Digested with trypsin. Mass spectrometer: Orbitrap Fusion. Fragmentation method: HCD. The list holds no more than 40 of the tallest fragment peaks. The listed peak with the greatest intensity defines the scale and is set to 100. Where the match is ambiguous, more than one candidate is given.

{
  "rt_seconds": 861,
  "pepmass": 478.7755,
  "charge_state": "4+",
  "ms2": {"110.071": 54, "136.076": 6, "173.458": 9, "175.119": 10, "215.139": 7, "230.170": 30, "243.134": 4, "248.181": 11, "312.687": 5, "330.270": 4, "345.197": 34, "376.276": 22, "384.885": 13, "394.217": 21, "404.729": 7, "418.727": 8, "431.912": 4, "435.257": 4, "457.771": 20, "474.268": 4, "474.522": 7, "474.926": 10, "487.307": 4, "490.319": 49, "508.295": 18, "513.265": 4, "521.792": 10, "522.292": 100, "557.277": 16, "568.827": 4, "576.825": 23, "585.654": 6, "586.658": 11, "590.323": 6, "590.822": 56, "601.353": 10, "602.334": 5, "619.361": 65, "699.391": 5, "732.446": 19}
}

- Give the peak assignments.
  110.071 is immonium H | 215.139 is LE-CO internal | 230.170 is cleaved tag | 243.134 is LE internal | 345.197 is b1 | 376.276 is y1 | 394.217 is b6³⁺ | 431.912 is b7³⁺ | 435.257 is y5²⁺ | 457.771 is b4²⁺ | 474.268 is precursor-H2O⁴⁺ | 474.522 is precursor-NH3⁴⁺ | 474.926 is b8³⁺ | 487.307 is K(tmt)E internal | 490.319 is y2 | 522.292 is b5²⁺ | 557.277 is b3 | 590.822 is b6²⁺ | 601.353 is y3-H2O | 602.334 is y3-NH3 | 619.361 is y3 | 699.391 is PDK(tmt)E internal | 732.446 is y4

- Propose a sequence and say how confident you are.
  (tmt)-DPDK(tmt)EHLENK(tmt)
How sure: 0.99
Runners-up: none in contention